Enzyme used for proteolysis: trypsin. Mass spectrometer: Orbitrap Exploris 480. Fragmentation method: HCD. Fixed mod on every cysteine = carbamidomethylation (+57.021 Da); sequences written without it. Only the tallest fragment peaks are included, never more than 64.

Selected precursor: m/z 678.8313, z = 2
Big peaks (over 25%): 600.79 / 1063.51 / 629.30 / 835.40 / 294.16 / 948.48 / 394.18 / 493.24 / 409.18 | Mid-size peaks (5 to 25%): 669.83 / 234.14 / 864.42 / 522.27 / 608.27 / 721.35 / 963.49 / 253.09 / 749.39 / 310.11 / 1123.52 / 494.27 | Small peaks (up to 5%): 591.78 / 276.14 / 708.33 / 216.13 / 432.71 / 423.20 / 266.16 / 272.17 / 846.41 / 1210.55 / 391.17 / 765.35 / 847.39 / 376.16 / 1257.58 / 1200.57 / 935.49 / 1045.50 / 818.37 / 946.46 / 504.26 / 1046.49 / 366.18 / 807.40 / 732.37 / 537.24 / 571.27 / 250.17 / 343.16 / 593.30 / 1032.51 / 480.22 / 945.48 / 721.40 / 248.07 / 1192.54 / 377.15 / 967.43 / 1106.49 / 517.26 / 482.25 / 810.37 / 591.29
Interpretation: VGHDLNLDVCSK, probability 0.99
Modified residues: only the fixed ones; Molecular formula: C56H93N17O20S; Cleavages seen: 11 of 11; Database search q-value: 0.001; Termini: one end was not made by the enzyme; Order not fixed by the main ion series: none
Fragment matches: y2 at 234.14, y3 at 394.18, y4 at 493.24, y5 at 608.27, y6 at 721.35, y7 at 835.40, y8 at 948.48, y9 at 1063.51, y10 at 1200.57, y10^2+ at 600.79, y11 at 1257.58, y11^2+ at 629.30, b3 at 294.16, b4 at 409.18, b5 at 522.27, b7 at 749.39, b8 at 864.42, b8^2+ at 432.71, b9 at 963.49, b9^2+ at 482.25, b10 at 1123.52, b11 at 1210.55, y2-H2O at 216.13, y3-H2O at 376.16, y3-NH3 at 377.15, y7-NH3 at 818.37, y9-H2O at 1045.50, y9-NH3 at 1046.49, y10-H2O^2+ at 591.78, b3-H2O at 276.14, b4-H2O at 391.17, b5-H2O at 504.26, b7-NH3 at 732.37, b8-H2O at 846.41, b8-NH3 at 847.39, b9-H2O at 945.48, b9-NH3 at 946.46, b10-NH3 at 1106.49, b11-H2O at 1192.54, a3 at 266.16, a5 at 494.27, a7 at 721.40, a9 at 935.49, precursor-H2O^2+ at 669.83, internal CS at 248.07, internal HD at 253.09, internal GHD at 310.11, internal DLN at 343.16, internal HDL at 366.18, internal GHDL at 423.20, internal HDLN at 480.22